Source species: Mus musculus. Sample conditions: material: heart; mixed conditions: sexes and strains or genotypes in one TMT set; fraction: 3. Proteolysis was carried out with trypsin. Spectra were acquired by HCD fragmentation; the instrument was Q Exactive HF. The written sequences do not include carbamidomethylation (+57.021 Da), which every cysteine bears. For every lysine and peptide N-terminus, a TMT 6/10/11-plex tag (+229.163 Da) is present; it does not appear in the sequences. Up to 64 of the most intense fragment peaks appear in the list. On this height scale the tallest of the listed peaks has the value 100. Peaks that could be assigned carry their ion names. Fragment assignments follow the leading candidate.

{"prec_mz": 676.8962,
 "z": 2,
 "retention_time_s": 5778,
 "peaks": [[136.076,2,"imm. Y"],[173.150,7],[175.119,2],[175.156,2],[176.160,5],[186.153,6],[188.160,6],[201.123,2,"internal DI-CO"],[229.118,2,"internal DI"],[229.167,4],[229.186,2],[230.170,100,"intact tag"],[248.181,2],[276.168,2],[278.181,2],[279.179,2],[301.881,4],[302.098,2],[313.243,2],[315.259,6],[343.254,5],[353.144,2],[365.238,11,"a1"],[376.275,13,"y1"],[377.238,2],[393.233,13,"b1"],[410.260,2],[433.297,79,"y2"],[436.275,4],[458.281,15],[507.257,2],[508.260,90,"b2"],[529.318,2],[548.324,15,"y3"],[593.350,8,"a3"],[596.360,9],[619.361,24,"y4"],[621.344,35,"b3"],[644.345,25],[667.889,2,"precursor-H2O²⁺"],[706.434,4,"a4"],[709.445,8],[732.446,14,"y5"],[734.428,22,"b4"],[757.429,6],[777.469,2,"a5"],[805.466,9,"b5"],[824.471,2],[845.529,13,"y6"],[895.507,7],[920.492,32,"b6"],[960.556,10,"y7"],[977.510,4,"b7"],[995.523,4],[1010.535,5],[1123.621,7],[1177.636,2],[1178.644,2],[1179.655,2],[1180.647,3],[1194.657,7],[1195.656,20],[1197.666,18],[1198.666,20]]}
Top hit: YDIIADGK
Confidence: secure, 99%
Modified residues: only the fixed ones
Precursor mass error: +1.9 ppm
Explained intensity: 68%
Backbone bonds with an ion: 7 of 7
From protein: Titin (Ttn, A2ASS6)